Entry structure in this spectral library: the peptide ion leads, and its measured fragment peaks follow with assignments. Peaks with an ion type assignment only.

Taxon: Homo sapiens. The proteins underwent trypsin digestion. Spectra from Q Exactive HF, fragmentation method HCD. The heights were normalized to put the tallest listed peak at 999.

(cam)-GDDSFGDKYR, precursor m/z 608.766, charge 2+
84.081	999	imm. K-NH3
87.056	368	a1
88.040	94	imm. D
112.087	75	imm. R-NH3
120.081	397	imm. F
136.076	314	imm. Y
158.092	384	y1-NH3
175.119	590	y1
185.056	151	DS-H2O internal
202.082	333	a2
203.066	93	DS internal
230.077	472	b2
338.182	156	y2
345.104	264	b3
393.201	140	y6^2
414.126	161	b4-H2O
432.134	148	b4
436.716	166	y7^2
466.278	460	y3
494.228	127	y8^2
551.738	125	y9^2
581.304	84	y4
638.326	655	y5
785.395	360	y6
872.426	389	y7
987.448	323	y8
Confidence in the match: 0.85